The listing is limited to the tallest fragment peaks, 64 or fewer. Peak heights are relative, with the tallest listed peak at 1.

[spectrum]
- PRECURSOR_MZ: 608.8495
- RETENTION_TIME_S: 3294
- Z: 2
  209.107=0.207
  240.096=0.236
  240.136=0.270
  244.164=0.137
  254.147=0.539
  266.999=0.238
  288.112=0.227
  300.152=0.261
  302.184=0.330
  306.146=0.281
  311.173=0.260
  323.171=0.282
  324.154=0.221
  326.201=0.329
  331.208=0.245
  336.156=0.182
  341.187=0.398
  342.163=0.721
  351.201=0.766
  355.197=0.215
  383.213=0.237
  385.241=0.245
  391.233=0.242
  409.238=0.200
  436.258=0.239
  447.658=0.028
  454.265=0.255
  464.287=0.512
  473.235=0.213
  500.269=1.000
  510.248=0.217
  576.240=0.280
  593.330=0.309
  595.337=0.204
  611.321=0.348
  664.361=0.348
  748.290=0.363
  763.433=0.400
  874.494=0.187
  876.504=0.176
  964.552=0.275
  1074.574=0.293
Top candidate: (+26)-VQSIVAEIFGK - 90%
PTMs: an acetaldehyde adduct on the N-terminus; Mass error: -1.5 ppm; Observed mass: 1215.684 Da; Order taken from the database: V1-Q2, F9-K11
Fragment matches: 254.147 (b2); 300.152 (int VAE); 323.171 (b3-H2O); 324.154 (b3-NH3); 341.187 (b3); 351.201 (y3); 436.258 (b4-H2O); 454.265 (b4); 464.287 (y4); 593.330 (y5); 664.361 (y6); 763.433 (y7); 876.504 (y8); 1074.574 (y10-NH3)

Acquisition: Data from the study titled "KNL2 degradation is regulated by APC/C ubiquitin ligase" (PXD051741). Sampled organism(s): Arabidopsis thaliana. Sample details: extract: IgG bead affinity purification, in-gel tryptic digest. Digestion was done with trypsin. Recorded on maXis.